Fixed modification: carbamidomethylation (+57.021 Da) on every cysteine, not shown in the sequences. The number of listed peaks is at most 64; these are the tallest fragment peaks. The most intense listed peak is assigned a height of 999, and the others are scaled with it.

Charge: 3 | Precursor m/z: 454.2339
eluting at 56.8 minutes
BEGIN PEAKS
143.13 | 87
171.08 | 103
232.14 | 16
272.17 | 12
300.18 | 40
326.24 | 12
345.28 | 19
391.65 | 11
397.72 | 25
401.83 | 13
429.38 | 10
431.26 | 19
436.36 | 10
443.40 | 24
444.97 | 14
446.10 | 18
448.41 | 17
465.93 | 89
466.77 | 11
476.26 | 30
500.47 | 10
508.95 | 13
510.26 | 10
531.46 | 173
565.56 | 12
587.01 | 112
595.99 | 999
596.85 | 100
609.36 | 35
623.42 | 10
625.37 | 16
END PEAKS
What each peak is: 476.26: y4; 465.93: y8 2+; 531.46: y9 2+; 595.99: y10 2+; 397.72: y10 3+; 171.08: b2; 300.18: b3; 443.40: b8 2+; 587.01: y10-H2O 2+; 143.13: a2
Possible identities:
- GIEMGHIFMLGR	99%
PTMs: none; Calculated mass: 1359.6791 Da; Error: +0.5 ppm; Share of listed intensity explained: 81%; Neutral mass: 1359.680 Da; Residues whose order the peaks leave open: G1-I2, G5-F8, M9-R12

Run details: Sample organism: Cutibacterium granulosum DSM 20700. Digestion of the proteins employed trypsin. Spectra were acquired by CID fragmentation; the instrument was Orbitrap Fusion Lumos. The fragment scans are low resolution (about ±0.5 m/z).